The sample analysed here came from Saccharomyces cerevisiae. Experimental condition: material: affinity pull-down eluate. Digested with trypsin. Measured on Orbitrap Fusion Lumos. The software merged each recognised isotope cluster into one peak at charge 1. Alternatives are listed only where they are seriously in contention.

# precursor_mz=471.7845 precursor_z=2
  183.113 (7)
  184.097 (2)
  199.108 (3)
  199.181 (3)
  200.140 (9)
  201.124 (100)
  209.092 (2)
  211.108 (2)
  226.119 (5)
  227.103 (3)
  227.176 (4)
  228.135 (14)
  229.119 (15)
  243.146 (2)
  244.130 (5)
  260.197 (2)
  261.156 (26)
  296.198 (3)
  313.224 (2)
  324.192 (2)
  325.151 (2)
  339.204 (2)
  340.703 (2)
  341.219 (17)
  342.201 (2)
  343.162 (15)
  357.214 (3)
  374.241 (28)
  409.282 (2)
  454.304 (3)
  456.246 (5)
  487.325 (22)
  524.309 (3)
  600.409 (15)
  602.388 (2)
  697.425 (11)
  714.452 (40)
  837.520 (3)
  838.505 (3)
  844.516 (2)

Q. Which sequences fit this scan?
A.
- DLNLILNK: 99%

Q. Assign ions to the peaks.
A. 261.156 -> y2; 374.241 -> y3; 487.325 -> y4; 600.409 -> y5; 714.452 -> y6; 229.119 -> b2; 343.162 -> b3; 456.246 -> b4; 243.146 -> y2-H2O; 244.130 -> y2-NH3; 357.214 -> y3-NH3; 697.425 -> y6-NH3; 211.108 -> b2-H2O; 325.151 -> b3-H2O; 201.124 -> a2; 199.181 -> int(LI-CO); 200.140 -> int(LN-CO); 227.176 -> int(LI); 228.135 -> int(LN); 341.219 -> int(LNL); 454.304 -> int(LNLI)

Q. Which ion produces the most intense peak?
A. Peak at m/z 201.124, assigned a2: the first 2 residues (DL), charge 1+, minus CO.

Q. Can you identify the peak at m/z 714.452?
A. m/z 714.452 is y6: the last 6 residues (NLILNK), charge 1+.

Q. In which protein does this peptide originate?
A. Nucleoporin NUP82 (NUP82, P40368), residues 222 to 229.